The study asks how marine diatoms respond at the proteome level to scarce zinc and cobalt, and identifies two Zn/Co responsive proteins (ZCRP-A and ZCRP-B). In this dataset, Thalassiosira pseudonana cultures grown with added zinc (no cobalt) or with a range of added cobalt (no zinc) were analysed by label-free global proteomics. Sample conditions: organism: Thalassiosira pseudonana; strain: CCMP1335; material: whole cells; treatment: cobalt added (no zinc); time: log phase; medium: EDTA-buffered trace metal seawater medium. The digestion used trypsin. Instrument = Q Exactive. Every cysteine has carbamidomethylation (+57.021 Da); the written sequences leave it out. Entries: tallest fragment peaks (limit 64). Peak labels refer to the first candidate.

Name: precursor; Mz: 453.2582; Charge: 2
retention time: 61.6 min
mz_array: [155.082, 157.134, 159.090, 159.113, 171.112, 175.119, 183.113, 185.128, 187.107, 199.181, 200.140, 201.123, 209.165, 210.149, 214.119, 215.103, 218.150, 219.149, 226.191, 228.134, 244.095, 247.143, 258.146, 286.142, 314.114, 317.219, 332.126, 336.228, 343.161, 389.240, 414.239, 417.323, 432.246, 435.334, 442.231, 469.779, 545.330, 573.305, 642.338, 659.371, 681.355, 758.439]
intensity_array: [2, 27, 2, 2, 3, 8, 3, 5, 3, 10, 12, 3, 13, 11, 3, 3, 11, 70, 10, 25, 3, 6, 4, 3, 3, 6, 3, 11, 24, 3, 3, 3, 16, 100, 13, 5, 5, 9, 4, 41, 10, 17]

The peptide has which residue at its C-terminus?
Lysine, symbol K.

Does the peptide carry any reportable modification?
None.

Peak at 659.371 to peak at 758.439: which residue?
The match is valine (V): gap 99.068, residue mass 99.068.

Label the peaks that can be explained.
218.150: y(2); 317.219: y(3); 432.246: y(4); 545.330: y(5); 659.371: y(6); 758.439: y(7); 247.143: b(2); 200.140: y(2)-H2O; 201.123: y(2)-NH3; 414.239: y(4)-H2O; 642.338: y(6)-NH3; 219.149: a(2); 286.142: internal DVA; 343.161: internal NLD; 442.231: internal VNLD

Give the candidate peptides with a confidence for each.
FVNLDVAK [confident]

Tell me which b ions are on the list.
b2.

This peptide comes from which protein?
UDP-sulfoquinovose synthase, plastid (SQD1, B5Y493, Phaeodactylum tricornutum), residues 117 to 124; number of other genes with the same peptide: 2.

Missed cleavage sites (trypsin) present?
Missed sites: 0.

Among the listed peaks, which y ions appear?
y2, y3, y4, y5, y6 and y7.